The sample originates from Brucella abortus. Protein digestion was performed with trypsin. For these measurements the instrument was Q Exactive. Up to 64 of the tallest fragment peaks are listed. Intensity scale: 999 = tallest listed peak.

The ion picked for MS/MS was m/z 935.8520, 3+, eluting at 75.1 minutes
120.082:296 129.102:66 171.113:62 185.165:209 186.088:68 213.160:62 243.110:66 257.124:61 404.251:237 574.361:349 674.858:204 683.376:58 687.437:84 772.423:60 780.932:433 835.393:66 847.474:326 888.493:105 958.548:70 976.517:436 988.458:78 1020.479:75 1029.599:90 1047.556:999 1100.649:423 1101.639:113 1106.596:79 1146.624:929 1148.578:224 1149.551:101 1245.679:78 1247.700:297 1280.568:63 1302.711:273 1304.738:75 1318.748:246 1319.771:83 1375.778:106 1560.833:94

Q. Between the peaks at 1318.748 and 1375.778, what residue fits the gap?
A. The gap is 57.030, which matches glycine (G), residue mass 57.021.

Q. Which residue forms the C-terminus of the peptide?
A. K (lysine).

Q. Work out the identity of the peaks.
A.
ion	m/z
y4	404.251
y6	574.361
y7	687.437
y8	847.474
y9	976.517
y10	1047.556
y11	1146.624
y12	1245.679
y13	1302.711
b2	213.160
b10	1029.599
b11	1100.649
b12	1247.700
b13	1318.748
b14	1375.778
b16 2+	780.932
y1-H2O	129.102
b16-NH3 2+	772.423
a2	185.165
int VA	171.113
int GQ	186.088
int GQG	243.110
int AGQ	257.124
imm(F)	120.082

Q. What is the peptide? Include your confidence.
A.
#1 VLPLLLHGDAAFAGQGVVAEC(+57.02)LGLSGLK (prob. 99%)

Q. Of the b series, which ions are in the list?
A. b2, b10, b11, b12, b13, b14 and b16.

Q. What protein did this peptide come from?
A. 2-oxoglutarate dehydrogenase E1 component (sucA, Q57AX5), residues 405 to 432.